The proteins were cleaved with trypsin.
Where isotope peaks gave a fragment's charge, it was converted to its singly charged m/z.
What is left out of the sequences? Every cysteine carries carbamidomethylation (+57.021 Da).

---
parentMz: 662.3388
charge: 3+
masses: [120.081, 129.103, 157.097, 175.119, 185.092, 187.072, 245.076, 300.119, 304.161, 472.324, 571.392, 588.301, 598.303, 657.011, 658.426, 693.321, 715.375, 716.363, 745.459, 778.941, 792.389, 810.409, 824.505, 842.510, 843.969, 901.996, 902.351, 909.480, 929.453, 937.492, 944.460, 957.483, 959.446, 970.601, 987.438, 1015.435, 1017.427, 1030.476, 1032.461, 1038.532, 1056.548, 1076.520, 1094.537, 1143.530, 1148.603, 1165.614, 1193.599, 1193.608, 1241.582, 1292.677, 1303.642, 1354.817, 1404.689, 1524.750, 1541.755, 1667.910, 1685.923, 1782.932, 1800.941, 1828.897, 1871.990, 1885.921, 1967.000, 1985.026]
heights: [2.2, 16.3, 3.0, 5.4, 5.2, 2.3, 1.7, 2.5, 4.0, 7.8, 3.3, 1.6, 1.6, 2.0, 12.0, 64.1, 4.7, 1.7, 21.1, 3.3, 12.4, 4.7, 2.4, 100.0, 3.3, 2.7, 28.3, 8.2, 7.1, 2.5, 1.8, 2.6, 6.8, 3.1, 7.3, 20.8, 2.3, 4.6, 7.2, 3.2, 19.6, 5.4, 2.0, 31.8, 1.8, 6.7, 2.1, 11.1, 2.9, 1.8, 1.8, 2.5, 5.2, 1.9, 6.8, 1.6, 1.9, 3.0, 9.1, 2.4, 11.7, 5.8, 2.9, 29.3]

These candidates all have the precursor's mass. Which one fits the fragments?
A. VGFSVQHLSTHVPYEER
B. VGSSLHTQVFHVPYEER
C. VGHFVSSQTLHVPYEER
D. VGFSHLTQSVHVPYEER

B

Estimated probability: 90%
Peak identities: y5 693.321, b10 1056.548, a2 129.103, y6 792.389, b11 1193.608, b9 909.480, y7 929.453, y12 1541.755, a11 1165.614, y16 1885.921, y8 1076.520, y1 175.119, y11 1404.689, b8 810.409, y2 304.161, b10-H2O 1038.532, b2 157.097, y15 1828.897, immonium F 120.081, b12 1292.677, y10 1303.642, y9++ 588.301